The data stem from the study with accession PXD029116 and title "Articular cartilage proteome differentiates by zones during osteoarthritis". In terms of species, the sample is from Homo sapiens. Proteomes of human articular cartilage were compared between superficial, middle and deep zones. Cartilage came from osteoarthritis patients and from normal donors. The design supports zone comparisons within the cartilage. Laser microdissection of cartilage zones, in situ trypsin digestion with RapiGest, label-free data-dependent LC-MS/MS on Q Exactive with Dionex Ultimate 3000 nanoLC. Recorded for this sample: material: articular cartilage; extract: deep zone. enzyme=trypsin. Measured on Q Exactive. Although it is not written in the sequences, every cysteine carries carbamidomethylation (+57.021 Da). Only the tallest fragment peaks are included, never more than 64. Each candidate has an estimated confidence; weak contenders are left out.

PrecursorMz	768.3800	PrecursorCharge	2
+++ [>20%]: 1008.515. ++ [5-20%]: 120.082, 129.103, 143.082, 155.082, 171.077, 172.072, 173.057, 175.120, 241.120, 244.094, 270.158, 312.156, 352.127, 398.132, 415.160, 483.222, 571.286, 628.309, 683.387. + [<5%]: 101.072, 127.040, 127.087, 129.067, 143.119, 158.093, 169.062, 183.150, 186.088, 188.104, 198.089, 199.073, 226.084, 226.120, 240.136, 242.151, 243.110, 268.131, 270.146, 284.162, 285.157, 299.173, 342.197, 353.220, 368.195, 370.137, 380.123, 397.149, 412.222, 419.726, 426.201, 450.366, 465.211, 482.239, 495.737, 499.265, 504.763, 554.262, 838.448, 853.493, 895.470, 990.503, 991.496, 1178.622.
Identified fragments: y1 +R at 175.12, y5 at 571.29, y6 +G at 628.31, y8 +PI at 838.45, y8^2 at 419.73, y9 +G at 895.47, y10 +P[Oxidation] at 1008.52, y10^2 at 504.76, y12 +GI at 1178.62, b2 +DG at 173.06, b3 +A at 244.09, b5 +NG at 415.16, y1-NH3 at 158.09, y2-H2O at 270.16, y5-NH3 at 554.26, y10-NH3 at 991.50, b3-H2O at 226.08, b5-H2O at 397.15, b5-NH3 at 398.13, int(GA-CO) at 101.07, int(GP-CO) at 127.09, int(GA) at 129.07, int(P[Oxidation]G-CO) at 143.08, int(GP) at 155.08, int(P[Oxidation]G) at 171.08, int(NG) at 172.07, int(AN) at 186.09, int(GAN) at 243.11, int(P[Oxidation]GP) at 268.13, int(GIP[Oxidation]) at 284.16, int(NGI) at 285.16
ID: DGANGIP[Oxidation]GPIGP[Oxidation]P[Oxidation]GP[Oxidation]R
Estimated confidence: 0.75
Other contenders: other (prob. 0.25)
Neutral mass: 1534.745 Da